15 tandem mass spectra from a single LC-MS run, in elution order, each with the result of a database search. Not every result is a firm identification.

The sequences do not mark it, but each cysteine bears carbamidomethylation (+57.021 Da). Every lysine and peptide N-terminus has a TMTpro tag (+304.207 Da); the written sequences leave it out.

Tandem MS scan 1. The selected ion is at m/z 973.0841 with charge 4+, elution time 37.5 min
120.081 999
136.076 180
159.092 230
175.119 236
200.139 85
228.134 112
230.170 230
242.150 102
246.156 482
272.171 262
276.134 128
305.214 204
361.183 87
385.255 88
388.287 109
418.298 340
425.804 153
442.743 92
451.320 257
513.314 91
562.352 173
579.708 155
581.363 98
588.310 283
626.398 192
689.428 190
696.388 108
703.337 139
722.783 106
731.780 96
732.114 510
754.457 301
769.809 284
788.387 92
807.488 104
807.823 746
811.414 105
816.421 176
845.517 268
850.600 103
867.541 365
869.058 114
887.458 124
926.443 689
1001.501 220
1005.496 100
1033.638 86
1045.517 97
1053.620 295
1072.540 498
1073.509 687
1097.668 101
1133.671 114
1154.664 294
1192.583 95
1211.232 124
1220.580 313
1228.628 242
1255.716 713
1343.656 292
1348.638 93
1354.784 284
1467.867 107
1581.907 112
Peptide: LKPEIKDVTEQLNLVTTWLQLQIPR with an M+1 precursor (0.99)
Formula: C160[13C]21H302N38[15N]6O48
Theoretical neutral mass: 3887.3070 Da
Matched intensity: 49%
Observed mass: 3888.307 Da (M+1 peak)
Interpreted peaks: 175.119 y1 | 272.171 y2 | 385.255 y3 | 513.314 y4 | 626.398 y5 | 754.457 y6 | 867.541 y7 | 1053.620 y8 | 1154.664 y9 | 1255.716 y10 | 1354.784 y11 | 1467.867 y12 | 1581.907 y13 | 418.298 b1 | 850.600 b2 | 425.804 b2++ | 869.058 b7++ | 579.708 b7+++ | 1033.638 b10++ | 689.428 b10+++ | 1097.668 b11++ | 732.114 b11+++ | 769.809 b12+++ | 1211.232 b13++ | 807.823 b13+++ | 845.517 b14+++ | 200.139 LN-CO internal | 228.134 LN internal | 242.150 QL internal | 159.092 imm(W) | 305.214 whole tag

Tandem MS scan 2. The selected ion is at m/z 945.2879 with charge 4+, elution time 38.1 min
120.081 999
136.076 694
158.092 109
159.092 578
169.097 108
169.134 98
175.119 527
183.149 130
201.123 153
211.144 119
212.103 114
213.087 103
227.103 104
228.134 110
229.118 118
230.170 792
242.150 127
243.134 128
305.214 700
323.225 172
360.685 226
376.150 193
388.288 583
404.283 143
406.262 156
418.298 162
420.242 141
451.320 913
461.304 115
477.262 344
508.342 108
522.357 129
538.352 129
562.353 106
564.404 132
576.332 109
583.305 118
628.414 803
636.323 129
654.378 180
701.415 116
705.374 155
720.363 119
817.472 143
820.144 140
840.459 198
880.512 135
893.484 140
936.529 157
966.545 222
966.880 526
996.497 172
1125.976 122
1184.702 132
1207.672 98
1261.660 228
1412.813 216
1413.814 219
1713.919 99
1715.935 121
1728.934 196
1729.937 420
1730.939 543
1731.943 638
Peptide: GDVENTILDILGGLRSTCTYVGAAKLK with an M+1 precursor (0.55)
Observed mass: 3777.122 Da (M+1 peak)
Interpreted peaks: 451.320 y1 | 564.404 y2 | 477.262 b2 | 576.332 b3 | 705.374 b4 | 1261.660 b9 | 136.076 imm(Y) | 305.214 whole tag

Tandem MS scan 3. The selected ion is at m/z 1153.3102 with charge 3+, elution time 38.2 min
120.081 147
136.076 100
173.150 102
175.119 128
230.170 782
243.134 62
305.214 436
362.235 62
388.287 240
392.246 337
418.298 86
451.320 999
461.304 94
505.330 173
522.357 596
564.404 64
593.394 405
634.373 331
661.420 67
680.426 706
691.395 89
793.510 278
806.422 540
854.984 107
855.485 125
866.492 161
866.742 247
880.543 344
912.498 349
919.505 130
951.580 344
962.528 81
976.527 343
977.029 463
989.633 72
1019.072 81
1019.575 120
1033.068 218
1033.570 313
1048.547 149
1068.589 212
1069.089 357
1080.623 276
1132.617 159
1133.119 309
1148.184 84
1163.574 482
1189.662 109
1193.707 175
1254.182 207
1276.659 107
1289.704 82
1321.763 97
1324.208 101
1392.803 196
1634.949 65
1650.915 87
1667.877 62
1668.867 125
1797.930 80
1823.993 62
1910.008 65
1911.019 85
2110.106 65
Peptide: SLEGDLEDLKDQIAQLEASLSAAK with an M+1 precursor (0.80) / SLEGDLEDLKDQ(deam)IAQLEASLSAAK (0.05)
The 1 Da shift has two readings: isotope or deamidation.
Observed mass: 3456.909 Da (M+1 peak)
Interpreted peaks (best match): 451.320 y1 | 522.357 y2 | 593.394 y3 | 680.426 y4 | 793.510 y5 | 880.543 y6 | 951.580 y7 | 1080.623 y8 | 1193.707 y9 | 1321.763 y10 | 1392.803 y11 | 392.246 b1 | 505.330 b2 | 634.373 b3 | 691.395 b4 | 806.422 b5 | 919.505 b6 | 1048.547 b7 | 1163.574 b8 | 1276.659 b9 | 854.984 b10++ | 1823.993 b11 | 912.498 b11++ | 976.527 b12++ | 1033.068 b13++ | 1068.589 b14++ | 1132.617 b15++ | 1324.208 b19-NH3++ | 243.134 LE internal | 661.420 DLK internal | 305.214 whole tag | 855.485 b10++ isotope | 977.029 b12++ isotope | 1033.570 b13++ isotope | 1069.089 b14++ isotope | 1133.119 b15++ isotope

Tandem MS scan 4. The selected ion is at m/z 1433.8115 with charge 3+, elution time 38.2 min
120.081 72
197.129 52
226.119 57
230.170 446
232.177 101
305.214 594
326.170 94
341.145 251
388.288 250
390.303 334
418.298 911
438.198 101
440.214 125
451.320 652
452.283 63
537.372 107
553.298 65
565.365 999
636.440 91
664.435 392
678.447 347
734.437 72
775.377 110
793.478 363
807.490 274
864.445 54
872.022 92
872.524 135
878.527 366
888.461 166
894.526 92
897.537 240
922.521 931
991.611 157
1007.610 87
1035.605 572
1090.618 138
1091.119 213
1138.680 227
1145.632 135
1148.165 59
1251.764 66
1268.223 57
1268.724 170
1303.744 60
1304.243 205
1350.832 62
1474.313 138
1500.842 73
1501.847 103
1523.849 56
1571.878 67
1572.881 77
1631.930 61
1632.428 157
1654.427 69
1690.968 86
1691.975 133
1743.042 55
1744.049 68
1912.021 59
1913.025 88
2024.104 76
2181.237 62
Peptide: LFVEEIPVEIIRPPQ(deam)DILEAPGADVIFLAELNK with an M+2 precursor (0.90)
Formula: C188[13C]14H324N40[15N]4O57
Theoretical neutral mass: 4296.4158 Da
Matched intensity: 79%
Observed mass: 4298.413 Da (M+2 peak)
Interpreted peaks: 451.320 y1 | 678.447 y3 | 807.490 y4 | 878.527 y5 | 991.611 y6 | 1138.680 y7 | 1251.764 y8 | 1350.832 y9 | 1690.968 y13 | 1631.930 y27++ | 418.298 b1 | 565.365 b2 | 664.435 b3 | 793.478 b4 | 922.521 b5 | 1035.605 b6 | 1743.042 b12 | 872.022 b12++ | 1091.119 b16++ | 1268.724 b19++ | 1304.243 b20++ | 1474.313 b24++ | 1523.849 b25++ | 1571.878 b26-NH3++ | 390.303 a1 | 537.372 a2 | 636.440 a3 | 894.526 a5 | 1007.610 a6 | 197.129 PV internal | 226.119 APG internal | 326.170 PVE internal | 341.145 PGAD internal | 440.214 PGADV internal | 553.298 PGADVI internal | 120.081 imm(F) | 305.214 whole tag | 872.524 b12++ isotope | 1632.428 y27++ isotope | 1691.975 y13 isotope | 1744.049 b12 isotope

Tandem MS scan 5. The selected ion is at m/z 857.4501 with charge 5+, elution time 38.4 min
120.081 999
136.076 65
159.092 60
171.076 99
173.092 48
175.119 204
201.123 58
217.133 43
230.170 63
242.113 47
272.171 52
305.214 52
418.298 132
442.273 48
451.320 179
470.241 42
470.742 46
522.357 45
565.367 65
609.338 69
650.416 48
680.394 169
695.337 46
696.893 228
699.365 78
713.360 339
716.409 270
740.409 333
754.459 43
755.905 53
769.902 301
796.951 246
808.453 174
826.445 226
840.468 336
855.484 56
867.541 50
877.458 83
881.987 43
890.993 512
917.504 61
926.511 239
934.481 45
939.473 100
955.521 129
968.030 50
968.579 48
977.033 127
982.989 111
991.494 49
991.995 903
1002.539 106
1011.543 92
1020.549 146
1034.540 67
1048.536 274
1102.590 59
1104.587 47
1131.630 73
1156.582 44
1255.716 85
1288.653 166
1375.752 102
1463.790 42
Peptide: LFDQFFGEHLLESDLFSTATSLSPFYLRPPSFLR with an M+1 precursor (0.99)
Formula: C197[13C]7H298N44[15N]2O55
Theoretical neutral mass: 4281.2111 Da
Matched intensity: 81%
Observed mass: 4282.214 Da (M+1 peak)
Interpreted peaks: 175.119 y1 | 716.409 y6 | 696.893 y11++ | 740.409 y12++ | 796.951 y13++ | 840.468 y14++ | 890.993 y15++ | 926.511 y16++ | 977.033 y17++ | 1020.549 y18++ | 418.298 b1 | 565.367 b2 | 680.394 b3 | 808.453 b4 | 955.521 b5 | 1102.590 b6 | 1288.653 b8 | 713.360 b9++ | 769.902 b10++ | 826.445 b11++ | 934.481 b13++ | 991.995 b14++ | 1048.536 b15++ | 855.484 y7-NH3 | 1131.630 y9-NH3 | 1375.752 y11-NH3 | 881.987 y15-H2O++ | 917.504 y16-H2O++ | 968.030 y17-H2O++ | 1011.543 y18-H2O++ | 982.989 b14-H2O++ | 1156.582 b17-H2O++ | 173.092 TA internal | 201.123 SL internal | 120.081 imm(F) | 136.076 imm(Y) | 305.214 whole tag

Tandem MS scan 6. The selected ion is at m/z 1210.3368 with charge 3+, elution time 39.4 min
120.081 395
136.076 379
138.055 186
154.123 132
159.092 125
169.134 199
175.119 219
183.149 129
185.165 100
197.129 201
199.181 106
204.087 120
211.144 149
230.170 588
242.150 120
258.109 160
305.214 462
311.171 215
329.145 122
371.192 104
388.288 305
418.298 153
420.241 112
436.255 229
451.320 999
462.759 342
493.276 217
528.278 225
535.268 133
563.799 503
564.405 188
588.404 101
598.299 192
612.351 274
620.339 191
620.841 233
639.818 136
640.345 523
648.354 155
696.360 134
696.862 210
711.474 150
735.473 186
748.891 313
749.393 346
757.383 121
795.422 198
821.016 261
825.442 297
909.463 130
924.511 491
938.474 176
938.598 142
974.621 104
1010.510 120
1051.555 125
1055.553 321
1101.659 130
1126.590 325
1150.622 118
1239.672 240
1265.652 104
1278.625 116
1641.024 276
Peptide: MGFPSNIVDSAAEN(deam)MIKLYNLFLK (0.55) / MGFPSNIVDSAAENMIKLYNLFLK with an M+1 precursor (0.35)
The 1 Da shift has two readings: isotope or deamidation.
Observed mass: 3627.989 Da
Interpreted peaks (best match): 451.320 y1 | 564.405 y2 | 711.474 y3 | 938.598 y5 | 1101.659 y6 | 436.255 b1 | 493.276 b2 | 640.345 b3 | 938.474 b6 | 1051.555 b7 | 1150.622 b8 | 1265.652 b9 | 612.351 a3 | 120.081 imm(F) | 136.076 imm(Y) | 305.214 whole tag

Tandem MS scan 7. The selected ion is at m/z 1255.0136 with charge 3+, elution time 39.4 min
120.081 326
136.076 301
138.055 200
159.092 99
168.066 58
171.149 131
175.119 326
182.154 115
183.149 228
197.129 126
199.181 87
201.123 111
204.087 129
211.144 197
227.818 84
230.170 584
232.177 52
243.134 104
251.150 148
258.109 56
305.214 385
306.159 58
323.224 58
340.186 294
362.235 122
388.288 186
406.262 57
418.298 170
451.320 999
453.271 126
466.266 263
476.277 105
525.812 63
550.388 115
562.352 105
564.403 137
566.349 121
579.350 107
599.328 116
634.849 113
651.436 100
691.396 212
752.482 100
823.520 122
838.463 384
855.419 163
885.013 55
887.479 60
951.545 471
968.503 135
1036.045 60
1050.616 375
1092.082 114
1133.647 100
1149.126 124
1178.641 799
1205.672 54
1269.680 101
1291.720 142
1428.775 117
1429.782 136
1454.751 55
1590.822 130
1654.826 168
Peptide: GISEFIVM(ox)AADAEPLEIILHLPLLCEDK with an M+2 precursor (0.99)
Formula: C158[13C]14H280N34[15N]4O50S2
Theoretical neutral mass: 3760.0328 Da
Matched intensity: 59%
Observed mass: 3762.019 Da (M+2 peak)
Interpreted peaks: 451.320 y1 | 566.349 y2 | 855.419 y4 | 968.503 y5 | 1178.641 y7 | 1291.720 y8 | 1428.775 y9 | 362.235 b1 | 562.352 b3 | 691.396 b4 | 838.463 b5 | 951.545 b6 | 1050.616 b7 | 1454.751 b11 | 1654.826 b13 | 1133.647 b8-CH4SO | 1590.822 b13-CH4SO | 183.149 PL-CO internal | 201.123 IS internal | 211.144 PL internal | 243.134 LE internal | 251.150 LH internal | 258.109 AAD internal | 340.186 EPL internal | 453.271 PLEI internal | 120.081 imm(F) | 305.214 whole tag | 1429.782 y9 isotope

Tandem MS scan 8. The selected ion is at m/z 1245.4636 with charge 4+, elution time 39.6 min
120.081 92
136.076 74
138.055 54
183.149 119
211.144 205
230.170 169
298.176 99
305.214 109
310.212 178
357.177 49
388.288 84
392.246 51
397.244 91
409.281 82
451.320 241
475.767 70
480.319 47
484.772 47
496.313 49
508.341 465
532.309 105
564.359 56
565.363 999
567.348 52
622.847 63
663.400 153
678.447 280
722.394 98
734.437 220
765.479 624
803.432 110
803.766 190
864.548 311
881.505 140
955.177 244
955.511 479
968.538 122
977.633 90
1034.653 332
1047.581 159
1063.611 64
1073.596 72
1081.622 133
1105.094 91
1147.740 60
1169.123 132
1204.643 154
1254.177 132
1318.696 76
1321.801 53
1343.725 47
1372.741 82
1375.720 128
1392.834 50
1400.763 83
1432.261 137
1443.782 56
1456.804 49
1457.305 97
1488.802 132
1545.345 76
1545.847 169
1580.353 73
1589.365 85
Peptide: STGLAFSLYQAM(ox)AKDQAVENILLSPLVVASSLGLVSLGGK with an M+2 precursor (0.99)
Formula: C206[13C]21H378N48[15N]6O66S
Theoretical neutral mass: 4975.8130 Da
Matched intensity: 77%
Observed mass: 4977.825 Da (M+2 peak)
Interpreted peaks: 451.320 y1 | 508.341 y2 | 565.363 y3 | 678.447 y4 | 765.479 y5 | 864.548 y6 | 977.633 y7 | 1034.653 y8 | 1147.740 y9 | 1321.801 y11 | 1392.834 y12 | 392.246 b1 | 663.400 b4 | 734.437 b5 | 881.505 b6 | 968.538 b7 | 1081.622 b8 | 1372.741 b10 | 1443.782 b11 | 1047.581 b14++ | 1105.094 b15++ | 1169.123 b16++ | 1204.643 b17++ | 1254.177 b18++ | 1318.696 b19++ | 1375.720 b20++ | 1432.261 b21++ | 1488.802 b22++ | 1545.345 b23++ | 480.319 y7-H2O++ | 532.309 b3-H2O | 1063.611 b8-H2O | 1580.353 b24-NH3++ | 183.149 PL-CO internal | 211.144 PL internal | 298.176 LSP internal | 310.212 PLV internal | 357.177 ENI internal | 397.244 SPLV internal | 409.281 PLVV internal | 567.348 PLVVAS internal | 120.081 imm(F) | 136.076 imm(Y) | 305.214 whole tag | 1545.847 b23++ isotope

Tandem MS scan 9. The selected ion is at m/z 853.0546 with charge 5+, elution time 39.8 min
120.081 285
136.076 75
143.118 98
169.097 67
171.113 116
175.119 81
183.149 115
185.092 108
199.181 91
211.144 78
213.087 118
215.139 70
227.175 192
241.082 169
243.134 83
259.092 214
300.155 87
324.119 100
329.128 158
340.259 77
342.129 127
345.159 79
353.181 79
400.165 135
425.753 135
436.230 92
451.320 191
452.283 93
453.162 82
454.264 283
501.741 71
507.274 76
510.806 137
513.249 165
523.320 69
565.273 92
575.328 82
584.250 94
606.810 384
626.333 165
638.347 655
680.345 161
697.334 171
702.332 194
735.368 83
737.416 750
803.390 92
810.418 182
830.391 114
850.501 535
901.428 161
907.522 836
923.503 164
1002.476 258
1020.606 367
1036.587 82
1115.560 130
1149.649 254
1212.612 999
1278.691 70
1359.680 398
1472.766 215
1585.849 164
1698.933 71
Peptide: FADVLGLEEETLGSVPSPACALLLLFPLTAQHENFR with an M+2 precursor (0.99)
Formula: C188[13C]7H305N45[15N]2O57S
Theoretical neutral mass: 4258.2309 Da
Matched intensity: 82%
Observed mass: 4260.237 Da (M+2 peak)
Interpreted peaks: 175.119 y1 | 436.230 y3 | 565.273 y4 | 702.332 y5 | 830.391 y6 | 901.428 y7 | 1002.476 y8 | 501.741 y8++ | 1115.560 y9 | 1212.612 y10 | 606.810 y10++ | 1359.680 y11 | 680.345 y11++ | 1472.766 y12 | 1585.849 y13 | 1698.933 y14 | 452.283 b1 | 523.320 b2 | 638.347 b3 | 737.416 b4 | 850.501 b5 | 907.522 b6 | 1020.606 b7 | 1149.649 b8 | 1278.691 b9 | 143.118 LG-CO internal | 169.097 PA internal | 171.113 LG internal | 183.149 PL-CO internal | 185.092 PS internal | 199.181 LL-CO internal | 211.144 PL internal | 215.139 TL internal | 227.175 LL internal | 241.082 EE-H2O internal | 243.134 LE internal | 259.092 EE internal | 300.155 GLE internal | 329.128 PAC internal | 340.259 LLL internal | 345.159 CAL internal | 353.181 PSPA internal | 400.165 PACA internal | 513.249 PACAL internal | 584.250 PSPACA internal | 626.333 PACALL internal | 120.081 imm(F)

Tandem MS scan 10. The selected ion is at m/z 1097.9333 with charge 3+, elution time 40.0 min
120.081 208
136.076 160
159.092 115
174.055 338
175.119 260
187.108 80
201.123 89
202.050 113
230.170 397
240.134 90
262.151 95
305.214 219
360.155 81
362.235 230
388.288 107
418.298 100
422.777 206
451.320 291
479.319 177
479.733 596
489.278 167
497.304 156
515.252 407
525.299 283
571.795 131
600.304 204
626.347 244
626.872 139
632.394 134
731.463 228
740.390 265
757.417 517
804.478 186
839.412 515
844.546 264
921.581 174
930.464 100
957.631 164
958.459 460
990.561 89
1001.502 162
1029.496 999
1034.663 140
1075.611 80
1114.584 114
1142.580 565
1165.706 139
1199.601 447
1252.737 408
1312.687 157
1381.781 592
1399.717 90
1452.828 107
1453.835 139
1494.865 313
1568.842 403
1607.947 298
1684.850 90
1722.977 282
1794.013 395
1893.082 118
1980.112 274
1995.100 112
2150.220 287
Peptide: GYTNW(diox)AIGLSVADLIESMLKNLSR (0.90)
Formula: C134[13C]14H241N33[15N]4O44S
Theoretical neutral mass: 3290.7830 Da
Matched intensity: 61%
Observed mass: 3290.778 Da
Interpreted peaks: 175.119 y1 | 262.151 y2 | 489.278 y4 | 921.581 y5 | 1034.663 y6 | 1165.706 y7 | 1252.737 y8 | 626.872 y8++ | 1381.781 y9 | 1494.865 y10 | 1607.947 y11 | 804.478 y11++ | 1722.977 y12 | 1794.013 y13 | 1893.082 y14 | 1980.112 y15 | 990.561 y15++ | 2150.220 y17 | 1075.611 y17++ | 362.235 b1 | 525.299 b2 | 626.347 b3 | 740.390 b4 | 958.459 b5 | 1029.496 b6 | 1142.580 b7 | 1199.601 b8 | 1312.687 b9 | 1399.717 b10 | 1684.850 b13 | 497.304 a2 | 930.464 a5 | 1001.502 a6 | 1114.584 a7 | 187.108 SV internal | 201.123 LS internal | 136.076 imm(Y) | 159.092 imm(W) | 305.214 whole tag

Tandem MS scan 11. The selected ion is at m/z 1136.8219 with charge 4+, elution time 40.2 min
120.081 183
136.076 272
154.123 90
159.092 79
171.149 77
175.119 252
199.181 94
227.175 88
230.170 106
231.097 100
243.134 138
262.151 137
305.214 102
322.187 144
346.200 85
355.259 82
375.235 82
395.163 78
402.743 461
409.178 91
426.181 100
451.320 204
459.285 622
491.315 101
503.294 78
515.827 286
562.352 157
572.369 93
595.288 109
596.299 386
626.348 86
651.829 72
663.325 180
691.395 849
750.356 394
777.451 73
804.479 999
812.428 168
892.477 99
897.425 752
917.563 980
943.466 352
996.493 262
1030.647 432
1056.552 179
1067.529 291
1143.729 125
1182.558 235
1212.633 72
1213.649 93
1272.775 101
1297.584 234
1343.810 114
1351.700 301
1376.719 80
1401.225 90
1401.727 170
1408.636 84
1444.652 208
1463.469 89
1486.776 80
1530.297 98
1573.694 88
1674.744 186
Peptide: SVAELLIIEAPTEFVEHLEDQTVTEFDDAVFSCQLSR with an M+2 precursor (0.98)
Formula: C195[13C]7H314N46[15N]2O68S
Theoretical neutral mass: 4541.2484 Da
Matched intensity: 59%
Observed mass: 4543.258 Da (M+2 peak)
Interpreted peaks: 175.119 y1 | 262.151 y2 | 375.235 y3 | 503.294 y4 | 663.325 y5 | 750.356 y6 | 897.425 y7 | 996.493 y8 | 1067.529 y9 | 1182.558 y10 | 1297.584 y11 | 1444.652 y12 | 1573.694 y13 | 1674.744 y14 | 491.315 b2 | 562.352 b3 | 691.395 b4 | 804.479 b5 | 917.563 b6 | 1030.647 b7 | 1143.729 b8 | 1272.775 b9 | 1343.810 b10 | 1376.719 b22-NH3++ | 199.181 LL-CO internal | 227.175 LL internal | 231.097 TE internal | 243.134 EL internal | 120.081 imm(F) | 305.214 whole tag

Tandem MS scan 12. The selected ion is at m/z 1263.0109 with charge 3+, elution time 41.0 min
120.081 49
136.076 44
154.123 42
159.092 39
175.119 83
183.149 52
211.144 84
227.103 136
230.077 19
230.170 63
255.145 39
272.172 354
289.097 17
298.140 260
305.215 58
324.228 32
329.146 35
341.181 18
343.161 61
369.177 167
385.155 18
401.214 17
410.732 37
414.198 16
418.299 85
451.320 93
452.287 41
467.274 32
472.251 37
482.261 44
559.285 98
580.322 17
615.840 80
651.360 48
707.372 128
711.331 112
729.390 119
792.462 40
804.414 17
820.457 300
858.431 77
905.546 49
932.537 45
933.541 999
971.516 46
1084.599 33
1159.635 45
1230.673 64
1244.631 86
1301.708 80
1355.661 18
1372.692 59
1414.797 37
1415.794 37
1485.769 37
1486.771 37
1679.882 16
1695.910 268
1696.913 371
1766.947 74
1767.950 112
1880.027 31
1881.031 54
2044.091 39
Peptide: ICELLPEAAINDVYLAPLLQCLIEGLSAEPR with an M+2 precursor (0.95)
Formula: C163[13C]7H279N39[15N]2O51S2
Theoretical neutral mass: 3784.0116 Da
Matched intensity: 87%
Observed mass: 3786.011 Da (M+2 peak)
Interpreted peaks: 175.119 y1 | 272.172 y2 | 401.214 y3 | 472.251 y4 | 559.285 y5 | 729.390 y7 | 858.431 y8 | 971.516 y9 | 1084.599 y10 | 1244.631 y11 | 1372.692 y12 | 1485.769 y13 | 1695.910 y15 | 1766.947 y16 | 1880.027 y17 | 418.299 b1 | 707.372 b3 | 820.457 b4 | 933.541 b5 | 1159.635 b7 | 1230.673 b8 | 1301.708 b9 | 1414.797 b10 | 255.145 y2-NH3 | 1355.661 y12-NH3 | 792.462 a4 | 905.546 a5 | 183.149 LP-CO internal | 211.144 LP internal | 227.103 PE internal | 230.077 ND internal | 289.097 QC internal | 298.140 PEA internal | 324.228 LLP internal | 329.146 NDV internal | 343.161 IND internal | 369.177 PEAA internal | 414.198 AIND internal | 452.287 PLLQ internal | 482.261 PEAAI internal | 136.076 imm(Y) | 305.215 whole tag | 1415.794 b10 isotope | 1486.771 y13 isotope | 1696.913 y15 isotope | 1767.950 y16 isotope | 1881.031 y17 isotope

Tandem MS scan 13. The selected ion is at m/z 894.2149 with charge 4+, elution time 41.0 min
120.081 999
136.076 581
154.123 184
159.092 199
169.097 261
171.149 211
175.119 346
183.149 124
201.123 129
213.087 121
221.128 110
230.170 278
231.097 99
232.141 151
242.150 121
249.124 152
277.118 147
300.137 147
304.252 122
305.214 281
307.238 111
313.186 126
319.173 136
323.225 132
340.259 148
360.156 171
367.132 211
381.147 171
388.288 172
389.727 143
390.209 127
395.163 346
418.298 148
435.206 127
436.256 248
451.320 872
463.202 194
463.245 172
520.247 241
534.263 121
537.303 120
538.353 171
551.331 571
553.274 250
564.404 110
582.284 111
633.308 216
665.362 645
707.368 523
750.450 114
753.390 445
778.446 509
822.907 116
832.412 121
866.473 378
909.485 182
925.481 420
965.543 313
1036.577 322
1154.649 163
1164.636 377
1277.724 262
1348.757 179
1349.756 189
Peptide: MTQIM(ox)FETFNVPAMYVAIQAVLSLYASGR with an M+2 precursor (0.80)
Observed mass: 3572.830 Da (M+2 peak)
Interpreted peaks: 175.119 y1 | 232.141 y2 | 319.173 y3 | 390.209 y4 | 553.274 y5 | 753.390 y7 | 866.473 y8 | 965.543 y9 | 1036.577 y10 | 1164.636 y11 | 1277.724 y12 | 1348.757 y13 | 436.256 b1 | 537.303 b2 | 665.362 b3 | 778.446 b4 | 925.481 b5 | 750.450 a4 | 169.097 PA internal | 201.123 LS internal | 213.087 ET-H2O internal | 221.128 TF-CO internal | 231.097 ET internal | 242.150 QI internal | 249.124 TF internal | 277.118 FE internal | 300.137 PAM internal | 313.186 AIQ internal | 463.202 PAMY internal | 633.308 PAMYVA internal | 120.081 imm(F) | 136.076 imm(Y) | 305.214 whole tag | 1349.756 y13 isotope

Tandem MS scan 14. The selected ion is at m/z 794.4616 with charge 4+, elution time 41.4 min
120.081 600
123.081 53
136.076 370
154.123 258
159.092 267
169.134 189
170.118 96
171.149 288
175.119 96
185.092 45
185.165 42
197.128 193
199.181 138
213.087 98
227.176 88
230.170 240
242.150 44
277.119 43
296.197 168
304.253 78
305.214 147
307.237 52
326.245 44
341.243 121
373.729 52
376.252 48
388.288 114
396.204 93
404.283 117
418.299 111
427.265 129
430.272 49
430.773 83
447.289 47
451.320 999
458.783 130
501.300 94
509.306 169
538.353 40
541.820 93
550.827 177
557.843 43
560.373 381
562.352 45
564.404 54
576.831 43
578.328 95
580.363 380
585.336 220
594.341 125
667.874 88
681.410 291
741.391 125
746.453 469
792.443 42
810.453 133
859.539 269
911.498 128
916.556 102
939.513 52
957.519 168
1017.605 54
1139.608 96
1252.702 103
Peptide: AALWIGTTSFMILVLPVVFETEK with an M+1 precursor (0.99)
Formula: C139[13C]14H243N27[15N]4O38S
Theoretical neutral mass: 3172.8107 Da
Matched intensity: 57%
Observed mass: 3173.817 Da (M+1 peak)
Interpreted peaks: 451.320 y1 | 580.363 y2 | 681.410 y3 | 810.453 y4 | 957.519 y5 | 578.328 y7++ | 1252.702 y8 | 376.252 b1 | 447.289 b2 | 560.373 b3 | 746.453 b4 | 859.539 b5 | 916.556 b6 | 1017.605 b7 | 562.352 y2-H2O | 792.443 y4-H2O | 939.513 y5-H2O | 169.134 PV-CO internal | 197.128 PV internal | 199.181 IL-CO internal | 227.176 IL internal | 277.119 FE internal | 296.197 PVV internal | 326.245 ILV internal | 120.081 imm(F) | 159.092 imm(W) | 305.214 whole tag

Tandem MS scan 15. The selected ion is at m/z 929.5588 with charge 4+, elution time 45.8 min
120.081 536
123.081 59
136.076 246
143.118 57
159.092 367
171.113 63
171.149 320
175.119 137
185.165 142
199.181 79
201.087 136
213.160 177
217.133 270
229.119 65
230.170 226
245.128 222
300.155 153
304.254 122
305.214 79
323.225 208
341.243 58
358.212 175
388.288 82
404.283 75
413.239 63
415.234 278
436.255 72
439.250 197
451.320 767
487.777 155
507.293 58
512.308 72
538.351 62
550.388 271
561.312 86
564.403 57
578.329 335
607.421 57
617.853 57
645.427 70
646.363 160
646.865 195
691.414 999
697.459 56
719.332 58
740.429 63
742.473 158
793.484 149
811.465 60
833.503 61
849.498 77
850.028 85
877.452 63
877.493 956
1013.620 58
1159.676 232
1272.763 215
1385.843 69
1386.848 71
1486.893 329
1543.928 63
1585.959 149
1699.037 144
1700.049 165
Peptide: MAALWPFLGIVAEVLVLVTIIFIYEKR with an M+2 precursor (0.99)
Formula: C169[13C]14H292N34[15N]4O40S
Theoretical neutral mass: 3712.2055 Da
Matched intensity: 65%
Observed mass: 3714.206 Da (M+2 peak)
Interpreted peaks: 175.119 y1 | 607.421 y2 | 1159.676 y6 | 1272.763 y7 | 1385.843 y8 | 1486.893 y9 | 1585.959 y10 | 793.484 y10++ | 1699.037 y11 | 850.028 y11++ | 436.255 b1 | 507.293 b2 | 578.329 b3 | 691.414 b4 | 877.493 b5 | 849.498 a5 | 143.118 LG-CO internal | 171.113 LG internal | 185.165 IV-CO internal | 201.087 AE internal | 213.160 IV internal | 217.133 PF-CO internal | 229.119 EV internal | 245.128 PF internal | 300.155 VAE internal | 358.212 PFL internal | 413.239 IVAE internal | 415.234 PFLG internal | 120.081 imm(F) | 136.076 imm(Y) | 159.092 imm(W) | 305.214 whole tag | 1386.848 y8 isotope | 1700.049 y11 isotope

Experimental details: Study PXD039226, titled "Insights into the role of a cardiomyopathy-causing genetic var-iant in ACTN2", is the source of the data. The sample is from Mus musculus. The study asks how the cardiomyopathy-causing Actn2 p.Met228Thr missense variant affects the developing heart, using homozygous mouse embryos, which die before birth. Ventricles from wild-type and homozygous E15.5 embryos (6 per group) were compared by TMT-labelled quantitative proteomics, multiplexed in a single run. E15.5 ventricular samples prepared and TMTpro 16-plex labelled with the EasyPep mini MS sample prep kit; LC-MS/MS on a Q Exactive HF; Proteome Discoverer 2.2 search against UniProt at 5% FDR. Sample details: strain: C57BL/6J; material: embryonic heart ventricle; time: embryonic day 15.5; multiplexed genotypes: wild type and homozygous Actn2 p.Met228Thr (6 each). Proteolytic enzyme: trypsin. For these measurements the instrument was Q Exactive HF.